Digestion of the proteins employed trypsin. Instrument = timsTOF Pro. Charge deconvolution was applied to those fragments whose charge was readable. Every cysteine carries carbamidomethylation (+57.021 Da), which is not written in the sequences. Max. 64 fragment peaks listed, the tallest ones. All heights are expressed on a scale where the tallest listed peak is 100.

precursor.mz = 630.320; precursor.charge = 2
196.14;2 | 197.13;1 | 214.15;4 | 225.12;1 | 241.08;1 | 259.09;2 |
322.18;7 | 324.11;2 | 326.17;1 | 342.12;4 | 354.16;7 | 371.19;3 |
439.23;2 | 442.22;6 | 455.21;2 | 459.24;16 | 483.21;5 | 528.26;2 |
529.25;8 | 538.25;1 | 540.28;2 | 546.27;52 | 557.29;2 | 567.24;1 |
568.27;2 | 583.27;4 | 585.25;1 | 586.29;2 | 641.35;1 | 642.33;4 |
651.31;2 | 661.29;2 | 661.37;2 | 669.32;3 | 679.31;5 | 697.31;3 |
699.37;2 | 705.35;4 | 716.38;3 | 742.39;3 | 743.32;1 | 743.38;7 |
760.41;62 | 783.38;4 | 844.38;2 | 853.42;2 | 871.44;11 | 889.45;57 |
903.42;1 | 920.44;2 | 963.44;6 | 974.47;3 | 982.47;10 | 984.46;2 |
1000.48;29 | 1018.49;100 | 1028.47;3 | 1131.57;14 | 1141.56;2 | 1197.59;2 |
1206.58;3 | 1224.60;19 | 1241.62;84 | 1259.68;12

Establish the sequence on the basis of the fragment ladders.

The neutral mass of the precursor (m/z 630.320, 2+) is 1258.625 Da.

Beginning at water plus a proton (19.018), read the y ions from the C-terminus:
y2 322.18: +303.16 = perhaps F + R (order unknown)
y3 459.24: +137.06 = H
y4 546.27: +87.03 = S
y6 760.41: +214.14 = perhaps L/I + T (order unknown)
y7 889.45: +129.04 = E
y8 1018.49: +129.04 = E
y9 1131.57: +113.08 = L/I
Remaining mass between the last y ion and MH+: 128.06 = Q

Partial sequence: QLEE[214.14]SH[303.16]. Leu and Ile weigh the same, so both are written L.

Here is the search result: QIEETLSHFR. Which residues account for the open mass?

214.14 Da is TL, whose residues add up to 214.132.
303.16 Da is FR, whose residues add up to 303.170.
Whole peptide: calculated 1258.631 Da, measured 1258.625.

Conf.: confident
Peak identities:
y_2: 322.18
y_3: 459.24
y_4: 546.27
y_6: 760.41
y_7: 889.45
y_8: 1018.49
y_9: 1131.57
b_3: 371.19
y_3-NH3: 442.22
y_4-H2O: 528.26
y_4-NH3: 529.25
y_5-H2O: 641.35
y_5-NH3: 642.33
y_6-H2O: 742.39
y_6-NH3: 743.38
y_7-H2O: 871.44
y_8-H2O: 1000.48
y_9-H2O(2+): 557.29
b_2-NH3: 225.12
b_3-NH3: 354.16
b_4-NH3: 483.21
b_5-H2O: 583.27
b_7-H2O: 783.38
b_8-H2O: 920.44
a_2: 214.15
int TLSH: 439.23